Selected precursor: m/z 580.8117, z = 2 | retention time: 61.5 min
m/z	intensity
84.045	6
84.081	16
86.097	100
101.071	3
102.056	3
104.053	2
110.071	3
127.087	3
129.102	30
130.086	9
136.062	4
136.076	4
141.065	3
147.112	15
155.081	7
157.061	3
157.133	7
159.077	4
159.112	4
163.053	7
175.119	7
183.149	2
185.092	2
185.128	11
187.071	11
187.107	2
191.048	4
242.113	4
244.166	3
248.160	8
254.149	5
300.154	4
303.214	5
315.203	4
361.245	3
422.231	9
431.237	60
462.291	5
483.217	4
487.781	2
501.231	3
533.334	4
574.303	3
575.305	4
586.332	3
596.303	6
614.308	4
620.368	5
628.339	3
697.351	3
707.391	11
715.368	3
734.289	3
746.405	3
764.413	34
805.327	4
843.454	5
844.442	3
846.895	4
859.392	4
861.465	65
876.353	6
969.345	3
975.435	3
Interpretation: ADLPGSSATLTK
Confidence: firm
Alternatives: n/a
Modified residues: none
Elemental formula: C49H85N13O19
Calculated monoisotopic mass: 1159.6085 Da
Error: +0.3 ppm
Share of listed intensity explained: 72%
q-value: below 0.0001
Organism: Macaca mulatta
Observed mass: 1159.609 Da
Residues the ladder does not order: A1-D2
Assigned peaks: 84.081 = imm. K-17 | 86.097 = imm. L/I | 127.087 = internal PG-28 | 129.102 = y1-18 | 130.086 = y1-17 | 147.112 = y1 | 155.081 = internal PG | 159.077 = a2 | 187.071 = b2 | 242.113 = internal PGS | 248.160 = y2 | 300.154 = b3 | 361.245 = y3 | 422.231 = y9-18^2+ | 431.237 = y9^2+ | 462.291 = y4 | 487.781 = y10^2+ | 501.231 = internal PGSSAT | 533.334 = y5 | 707.391 = y7 | 746.405 = y8-18 | 764.413 = y8 | 843.454 = y9-18 | 844.442 = y9-17 | 861.465 = y9

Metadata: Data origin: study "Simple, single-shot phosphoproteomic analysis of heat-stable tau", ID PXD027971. Organisms in this study: Macaca mulatta and Rattus norvegicus. Experimental condition: material: dorsolateral prefrontal cortex; time: 25.3 years of age; age group: aged; extract: heat-stable fraction, total lysate (unenriched). Digest: trypsin. The instrument in this experiment was Q Exactive.